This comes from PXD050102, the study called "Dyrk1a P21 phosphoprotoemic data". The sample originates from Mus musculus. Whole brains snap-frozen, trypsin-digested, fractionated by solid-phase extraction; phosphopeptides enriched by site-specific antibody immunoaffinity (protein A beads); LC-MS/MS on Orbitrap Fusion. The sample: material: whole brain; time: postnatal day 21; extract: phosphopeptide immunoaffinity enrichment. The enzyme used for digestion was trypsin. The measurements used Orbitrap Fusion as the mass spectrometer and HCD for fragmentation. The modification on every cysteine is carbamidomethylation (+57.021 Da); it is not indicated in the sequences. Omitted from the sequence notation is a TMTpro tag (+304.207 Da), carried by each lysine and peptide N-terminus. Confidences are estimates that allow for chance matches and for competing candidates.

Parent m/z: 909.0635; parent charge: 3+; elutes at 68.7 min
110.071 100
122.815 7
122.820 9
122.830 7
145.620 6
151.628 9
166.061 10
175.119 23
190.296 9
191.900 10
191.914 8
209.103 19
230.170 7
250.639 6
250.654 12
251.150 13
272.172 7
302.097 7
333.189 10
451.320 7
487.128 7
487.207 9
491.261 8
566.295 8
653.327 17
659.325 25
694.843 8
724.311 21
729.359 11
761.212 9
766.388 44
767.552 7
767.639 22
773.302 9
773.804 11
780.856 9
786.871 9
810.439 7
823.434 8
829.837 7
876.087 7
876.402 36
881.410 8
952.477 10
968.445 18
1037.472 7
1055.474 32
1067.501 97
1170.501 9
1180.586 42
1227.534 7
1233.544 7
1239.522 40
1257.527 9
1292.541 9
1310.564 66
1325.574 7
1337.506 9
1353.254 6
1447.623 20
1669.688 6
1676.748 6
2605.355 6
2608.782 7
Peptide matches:
- TCSLGEDIHAS(ph)DSSDSAFQSAR - secure
Molecular formula: C101[13C]7H171N30[15N]2O46PS | Precursor error: +1.0 ppm | Share of listed intensity explained: 74% | Protein: Prickle-like protein 1 (Prickle1, Q3U5C7) | Position in protein: 305-326 | Observed mass: 2724.169 Da | Order not fixed by the main ion series: T1-C2, L4-G5, S16-Q19, S20-A21
Fragment matches: 110.07 [Imm-H], 175.12 [y1], 209.10 [internal-HA], 251.15 [internal-IH], 302.10 [internal-GED], 333.19 [y3], 566.30 [b2], 653.33 [b3], 659.33 [b9++], 694.84 [b10++], 724.31 [y14-H3PO4++], 729.36 [b11-H3PO4++], 766.39 [y7], 773.30 [y14++], 773.80 [y14++ isotope], 780.86 [y15-H3PO4++], 786.87 [b12-H3PO4++], 823.43 [b5], 829.84 [y15++], 876.40 [parent-H3PO4+++], 881.41 [y8], 952.48 [b6], 968.45 [y9], 1037.47 [y10-H2O], 1055.47 [y10], 1067.50 [b7], 1170.50 [y11], 1180.59 [b8], 1239.52 [y12-H3PO4], 1310.56 [y13-H3PO4], 1337.51 [y12], 1447.62 [y14-H3PO4]